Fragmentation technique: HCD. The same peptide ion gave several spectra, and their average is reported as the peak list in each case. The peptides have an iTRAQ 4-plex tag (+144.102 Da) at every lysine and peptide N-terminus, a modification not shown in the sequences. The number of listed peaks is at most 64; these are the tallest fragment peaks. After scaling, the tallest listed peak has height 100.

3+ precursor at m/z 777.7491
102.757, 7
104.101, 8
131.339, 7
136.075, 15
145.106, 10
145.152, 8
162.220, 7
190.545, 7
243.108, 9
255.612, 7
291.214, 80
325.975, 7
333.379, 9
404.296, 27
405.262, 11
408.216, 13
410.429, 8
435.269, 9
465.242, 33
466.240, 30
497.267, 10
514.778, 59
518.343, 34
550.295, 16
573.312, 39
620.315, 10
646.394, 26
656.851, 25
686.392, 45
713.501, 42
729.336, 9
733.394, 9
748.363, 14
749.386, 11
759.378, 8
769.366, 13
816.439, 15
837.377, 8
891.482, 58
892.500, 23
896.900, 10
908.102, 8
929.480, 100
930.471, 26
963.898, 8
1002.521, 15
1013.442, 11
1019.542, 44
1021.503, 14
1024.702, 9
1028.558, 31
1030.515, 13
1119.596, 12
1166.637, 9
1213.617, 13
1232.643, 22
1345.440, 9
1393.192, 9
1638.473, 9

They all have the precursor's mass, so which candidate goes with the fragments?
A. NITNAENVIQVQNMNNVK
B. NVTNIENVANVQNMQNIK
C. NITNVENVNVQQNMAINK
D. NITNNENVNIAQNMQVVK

Choice B, NVTNIENVANVQNMQNIK. In terms of matched b and y ions, the counts are 2 for A, 12 for B, 6 for C and 1 for D.

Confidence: 0.99
Peak labels: 291.214 is y1, 404.296 is y2, 518.343 is y3, 646.394 is y4, 891.482 is y6, 1019.542 is y7, 1232.643 is y9, 573.312 is b4, 686.392 is b5, 929.480 is b7, 1028.558 is b8, 1213.617 is b10, 1002.521 is y7-NH3, 243.108 is QN internal, 145.106 is tag ion, 892.500 is y6 M+1, 930.471 is b7 M+1